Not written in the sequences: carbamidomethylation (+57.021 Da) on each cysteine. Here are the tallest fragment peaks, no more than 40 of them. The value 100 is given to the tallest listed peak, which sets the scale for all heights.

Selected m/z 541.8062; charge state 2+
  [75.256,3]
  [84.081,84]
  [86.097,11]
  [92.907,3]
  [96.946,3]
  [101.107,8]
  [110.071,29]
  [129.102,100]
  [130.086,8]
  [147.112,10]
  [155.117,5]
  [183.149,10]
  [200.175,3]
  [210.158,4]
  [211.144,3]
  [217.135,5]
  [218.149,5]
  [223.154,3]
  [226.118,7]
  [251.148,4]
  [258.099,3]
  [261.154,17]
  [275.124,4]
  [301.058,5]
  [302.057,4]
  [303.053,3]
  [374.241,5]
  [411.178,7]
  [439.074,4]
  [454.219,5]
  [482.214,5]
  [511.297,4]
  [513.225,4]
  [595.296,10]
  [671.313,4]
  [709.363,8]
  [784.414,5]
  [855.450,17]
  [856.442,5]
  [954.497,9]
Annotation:
147.112 y1 +K
261.154 y2 +N
374.241 y3 +I
511.297 y4 +H
784.414 y6 +LC
855.450 y7 +A
129.102 y1-H2O
130.086 y1-NH3
210.158 b2-H2O
211.144 b2-NH3
101.107 a1
200.175 a2
411.178 int. LCH
482.214 int. ALCH
84.081 immonium K-NH3
86.097 immonium L/I
110.071 immonium H
Proposed sequence: KVALCHINK, secure
Monoisotopic mass: 1081.6066 Da | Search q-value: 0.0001 | Taxon: Nitrospira moscoviensis | Neutral mass: 1081.598 Da

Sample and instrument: The sample material stems from Nitrospira moscoviensis. The sample: run type: fraction series; strain: M-1; genome: NZ_CP011801.1; material: cells; medium: NOB mineral salts medium with nitrite; setting: membrane bioreactor, steady state; extract: soluble protein fraction, high pH reversed-phase fractionated; fraction: high pH fraction 4. Proteolytic enzyme: trypsin. Instrument used: Q Exactive.